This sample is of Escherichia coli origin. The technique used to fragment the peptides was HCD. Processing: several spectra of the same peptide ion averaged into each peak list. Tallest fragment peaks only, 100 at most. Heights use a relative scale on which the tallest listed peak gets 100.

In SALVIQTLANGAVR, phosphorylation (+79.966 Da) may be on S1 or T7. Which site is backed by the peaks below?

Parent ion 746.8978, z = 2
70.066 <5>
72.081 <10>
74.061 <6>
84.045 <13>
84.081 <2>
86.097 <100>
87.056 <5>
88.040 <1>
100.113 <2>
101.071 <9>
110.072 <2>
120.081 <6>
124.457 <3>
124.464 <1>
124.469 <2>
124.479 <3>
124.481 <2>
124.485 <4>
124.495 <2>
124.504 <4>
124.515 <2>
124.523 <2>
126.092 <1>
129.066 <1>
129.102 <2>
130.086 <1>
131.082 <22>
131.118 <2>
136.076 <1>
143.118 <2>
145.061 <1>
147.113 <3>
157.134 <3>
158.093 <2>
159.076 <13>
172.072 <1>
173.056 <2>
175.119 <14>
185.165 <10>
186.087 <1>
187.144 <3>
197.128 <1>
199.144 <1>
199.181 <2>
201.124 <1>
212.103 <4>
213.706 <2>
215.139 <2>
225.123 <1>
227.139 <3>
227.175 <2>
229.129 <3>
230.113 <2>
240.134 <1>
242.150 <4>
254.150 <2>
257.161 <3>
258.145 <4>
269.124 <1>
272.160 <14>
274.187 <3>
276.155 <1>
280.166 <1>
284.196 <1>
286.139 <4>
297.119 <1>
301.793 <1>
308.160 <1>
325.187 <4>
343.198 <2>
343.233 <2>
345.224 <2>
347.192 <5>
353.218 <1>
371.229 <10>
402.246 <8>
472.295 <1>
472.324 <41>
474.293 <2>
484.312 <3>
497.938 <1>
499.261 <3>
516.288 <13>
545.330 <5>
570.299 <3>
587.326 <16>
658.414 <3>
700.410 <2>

Assigned site T7: SALVIQT[Phospho]LANGAVR. When tested against b2 at 159.076, b3 at 272.160 and b4 at 371.229, the placement at T7 holds and the placement at S1 does not.

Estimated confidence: 99%
Identified fragments: 175.119: y1; 274.187: y2; 345.224: y3; 402.246: y4; 516.288: y5; 587.326: y6; 700.410: y7; 159.076: b2; 272.160: b3; 371.229: b4; 484.312: b5; 158.093: y1-NH3; 257.161: y2-NH3; 499.261: y5-NH3; 570.299: y6-NH3; 254.150: b3-H2O; 353.218: b4-H2O; 131.082: a2; 343.233: a4; 129.066: int GA; 172.072: int NG; 186.087: int AN; 242.150: int IQ; 284.196: int ALV; 72.081: Imm-V; 84.045: Imm-Q-NH3; 86.097: Imm-L/I; 87.056: Imm-N; 101.071: Imm-Q